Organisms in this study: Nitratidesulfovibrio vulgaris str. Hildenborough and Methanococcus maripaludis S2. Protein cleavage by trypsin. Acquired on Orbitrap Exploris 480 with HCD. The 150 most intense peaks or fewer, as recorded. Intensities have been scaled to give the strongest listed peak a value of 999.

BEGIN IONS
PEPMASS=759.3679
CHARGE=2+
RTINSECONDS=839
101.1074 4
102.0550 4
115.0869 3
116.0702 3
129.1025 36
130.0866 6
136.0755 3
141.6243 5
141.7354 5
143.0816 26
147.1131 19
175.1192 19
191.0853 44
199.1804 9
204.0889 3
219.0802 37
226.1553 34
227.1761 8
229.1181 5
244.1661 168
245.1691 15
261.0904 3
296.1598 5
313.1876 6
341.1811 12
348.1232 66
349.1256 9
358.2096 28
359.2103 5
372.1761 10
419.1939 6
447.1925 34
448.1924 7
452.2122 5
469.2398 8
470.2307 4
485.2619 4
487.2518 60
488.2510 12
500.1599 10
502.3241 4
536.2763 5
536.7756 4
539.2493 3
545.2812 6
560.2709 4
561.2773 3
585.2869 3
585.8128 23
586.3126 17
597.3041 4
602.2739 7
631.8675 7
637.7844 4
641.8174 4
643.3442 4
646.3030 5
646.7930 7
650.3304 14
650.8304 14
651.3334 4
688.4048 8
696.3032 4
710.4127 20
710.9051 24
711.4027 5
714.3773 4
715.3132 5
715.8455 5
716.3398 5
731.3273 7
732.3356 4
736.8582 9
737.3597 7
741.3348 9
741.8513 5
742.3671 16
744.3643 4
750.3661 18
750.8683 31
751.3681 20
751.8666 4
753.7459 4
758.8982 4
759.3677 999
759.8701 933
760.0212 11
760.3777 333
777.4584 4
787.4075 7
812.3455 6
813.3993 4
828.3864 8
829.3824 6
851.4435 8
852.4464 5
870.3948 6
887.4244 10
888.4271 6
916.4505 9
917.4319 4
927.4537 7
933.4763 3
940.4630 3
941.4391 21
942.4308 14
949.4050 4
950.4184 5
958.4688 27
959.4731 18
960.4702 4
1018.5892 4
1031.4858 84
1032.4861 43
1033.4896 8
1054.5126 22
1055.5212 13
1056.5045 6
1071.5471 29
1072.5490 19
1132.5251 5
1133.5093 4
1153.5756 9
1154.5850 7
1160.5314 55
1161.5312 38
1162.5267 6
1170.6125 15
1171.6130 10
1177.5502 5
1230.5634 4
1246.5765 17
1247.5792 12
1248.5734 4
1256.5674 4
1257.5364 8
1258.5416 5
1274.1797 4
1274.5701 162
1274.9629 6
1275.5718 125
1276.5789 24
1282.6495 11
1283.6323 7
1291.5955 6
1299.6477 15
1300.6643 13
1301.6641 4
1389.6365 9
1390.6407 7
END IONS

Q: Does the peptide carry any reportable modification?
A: The answer is no.

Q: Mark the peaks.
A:
  147.1131 y_1
  244.1661 y_2
  358.2096 y_3
  487.2518 y_4
  602.2739 y_5
  731.3273 y_6
  887.4244 y_7
  958.4688 y_8
  1071.5471 y_9
  536.2763 y_9^2
  1170.6125 y_10
  585.8128 y_10^2
  1299.6477 y_11
  650.3304 y_11^2
  715.8455 y_12^2
  219.0802 b_2
  348.1232 b_3
  447.1925 b_4
  560.2709 b_5
  787.4075 b_7
  916.4505 b_8
  1031.4858 b_9
  1160.5314 b_10
  1274.5701 b_11
  637.7844 b_11^2
  129.1025 y_1-H2O
  130.0866 y_1-NH3
  226.1553 y_2-H2O
  341.1811 y_3-NH3
  469.2398 y_4-H2O
  470.2307 y_4-NH3
  870.3948 y_7-NH3
  941.4391 y_8-NH3
  1054.5126 y_9-NH3
  1153.5756 y_10-NH3
  641.8174 y_11-NH3^2
  1256.5674 b_11-H2O
  1257.5364 b_11-NH3
  191.0853 a_2
  419.1939 a_4
  1132.5251 a_10
  1246.5765 a_11
  750.3661 precursor-H2O^2
  759.3677 precursor^2
  229.1181 EV internal
  261.0904 ME internal
  101.1074 imm K
  102.0550 imm E
  245.1691 y_2 iso1
  349.1256 b_3 iso1
  359.2103 y_3 iso1
  448.1924 b_4 iso1
  488.2510 y_4 iso1
  536.7756 y_9^2 iso1
  561.2773 b_5 iso1
  586.3126 y_10^2 iso1
  650.8304 y_11^2 iso1
  651.3334 y_11^2 iso2
  732.3356 y_6 iso1
  750.8683 precursor-H2O^2 iso1
  751.3681 precursor-H2O^2 iso2
  751.8666 precursor-H2O^2 iso3
  759.8701 precursor^2 iso1
  760.3777 precursor^2 iso2
  888.4271 y_7 iso1
  959.4731 y_8 iso1
  960.4702 y_8 iso2
  1032.4861 b_9 iso1
  1033.4896 b_9 iso2
  1055.5212 y_9-NH3 iso1
  1072.5490 y_9 iso1
  1154.5850 y_10-NH3 iso1
  1161.5312 b_10 iso1
  1162.5267 b_10 iso2
  1171.6130 y_10 iso1
  1247.5792 a_11 iso1
  1248.5734 a_11 iso2
  1258.5416 b_11-NH3 iso1
  1275.5718 b_11 iso1
  1276.5789 b_11 iso2

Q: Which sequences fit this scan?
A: SMEVIAREDENPK [confident, 99%]